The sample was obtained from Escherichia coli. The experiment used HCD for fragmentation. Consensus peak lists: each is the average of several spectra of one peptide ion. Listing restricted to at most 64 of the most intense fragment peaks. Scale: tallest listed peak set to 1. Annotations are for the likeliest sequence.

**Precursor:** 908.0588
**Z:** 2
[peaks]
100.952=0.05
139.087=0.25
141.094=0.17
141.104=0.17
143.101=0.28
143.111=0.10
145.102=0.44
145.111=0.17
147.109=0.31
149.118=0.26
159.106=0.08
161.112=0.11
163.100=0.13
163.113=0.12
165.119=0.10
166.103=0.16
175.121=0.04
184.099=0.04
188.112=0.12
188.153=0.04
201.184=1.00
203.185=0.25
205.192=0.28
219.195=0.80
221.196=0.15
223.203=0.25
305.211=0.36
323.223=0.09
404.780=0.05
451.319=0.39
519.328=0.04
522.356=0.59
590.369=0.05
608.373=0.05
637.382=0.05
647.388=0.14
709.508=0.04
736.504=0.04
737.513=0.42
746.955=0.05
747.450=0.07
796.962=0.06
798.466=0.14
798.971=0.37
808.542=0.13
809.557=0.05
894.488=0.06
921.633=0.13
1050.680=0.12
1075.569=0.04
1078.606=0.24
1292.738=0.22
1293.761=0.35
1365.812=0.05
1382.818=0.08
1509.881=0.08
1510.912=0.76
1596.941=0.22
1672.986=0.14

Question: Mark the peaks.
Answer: 451.32 y1 +K(+304.21); 522.36 y2 +A; 637.38 y3 +D; 894.49 y5 +EQ; 1078.61 y7 +AI; 737.51 b1 +(+304.21)-K(+304.21); 808.54 b2 +A; 921.63 b3 +I; 1050.68 b4 +E; 1293.76 b6 +QD; 647.39 b6^2+; 305.21 whole tag; 809.56 b2 13C

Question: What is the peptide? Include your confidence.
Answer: (+304.21)-K(+304.21)AIEQDAK(+304.21)
Estimated probability: 0.99

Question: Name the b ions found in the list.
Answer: b1, b2, b3, b4 and b6.

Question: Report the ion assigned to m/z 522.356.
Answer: The identity of the m/z 522.356 peak is y2: the last 2 residues (AK), charge 1+.

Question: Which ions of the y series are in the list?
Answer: y1, y2, y3, y5 and y7.

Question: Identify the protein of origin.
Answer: D-galactose/methyl-galactoside binding periplasmic protein MglB (mglB, P0AEE5), residues 45 to 52.